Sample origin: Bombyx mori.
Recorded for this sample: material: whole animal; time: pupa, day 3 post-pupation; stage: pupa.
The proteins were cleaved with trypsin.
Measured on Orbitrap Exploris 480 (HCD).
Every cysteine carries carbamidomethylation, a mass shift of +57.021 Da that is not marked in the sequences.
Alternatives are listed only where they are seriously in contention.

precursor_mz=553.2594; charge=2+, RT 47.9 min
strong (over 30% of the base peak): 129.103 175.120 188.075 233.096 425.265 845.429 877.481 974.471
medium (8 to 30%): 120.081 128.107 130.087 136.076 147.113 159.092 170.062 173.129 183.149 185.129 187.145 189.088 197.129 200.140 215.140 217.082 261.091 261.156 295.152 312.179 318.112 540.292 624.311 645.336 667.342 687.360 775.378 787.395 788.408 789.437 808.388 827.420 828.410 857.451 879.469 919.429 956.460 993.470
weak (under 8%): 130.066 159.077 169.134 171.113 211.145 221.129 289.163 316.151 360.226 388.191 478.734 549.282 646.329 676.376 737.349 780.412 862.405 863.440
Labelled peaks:
120.08	immonium F
159.08	int GT
175.12	y1
233.10	a2
261.09	b2
295.15	y2-NH3
312.18	y2
318.11	b3
425.27	y3
478.73	y8-H2O^2
540.29	y4
687.36	y5
788.41	y6
827.42	y7-H2O
828.41	y7-NH3
845.43	y7
956.46	y8-H2O
974.47	y8
Best hit: MEGTFDIHR (99%)
Calculated monoisotopic mass: 1104.5022 Da | Share of listed intensity explained: 45% | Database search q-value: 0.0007 | Neutral mass: 1104.504 Da